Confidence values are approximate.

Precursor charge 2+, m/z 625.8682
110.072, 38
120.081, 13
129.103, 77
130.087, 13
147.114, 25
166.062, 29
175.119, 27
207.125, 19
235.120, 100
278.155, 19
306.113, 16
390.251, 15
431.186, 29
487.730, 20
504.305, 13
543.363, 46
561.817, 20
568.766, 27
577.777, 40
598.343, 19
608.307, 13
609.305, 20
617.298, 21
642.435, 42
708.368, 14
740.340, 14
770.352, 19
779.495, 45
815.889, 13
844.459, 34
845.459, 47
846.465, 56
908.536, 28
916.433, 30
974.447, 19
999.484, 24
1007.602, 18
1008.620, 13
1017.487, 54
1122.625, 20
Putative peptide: KDVEHVALLAR
P(correct): 99%
Also possible: nothing close
Precursor error: +6.1 ppm; Intensity explained: 30%; Measured neutral mass: 1249.722 Da; Residues whose order the peaks leave open: A7-A10
Identified fragments:
ion	m/z
imm(H)	110.072
y1	175.119
y7²⁺	390.251
y9²⁺	504.305
y5	543.363
y10²⁺	561.817
b5	609.305
y6	642.435
b6	708.368
y7	779.495
y8	908.536
y9	1007.602
y10	1122.625

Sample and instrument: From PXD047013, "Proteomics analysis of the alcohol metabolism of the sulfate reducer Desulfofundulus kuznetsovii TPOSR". The sample was prepared from Desulfofundulus sp. TPOSR. The sample: strain: TPOSR (DSM 110707); genome: GCF_011393055.1; material: cells; treatment: lactate (20 mM) as electron donor; time: mid-exponential phase. Protein digestion was performed with trypsin. Spectra were recorded on Orbitrap Exploris 480 using HCD fragmentation.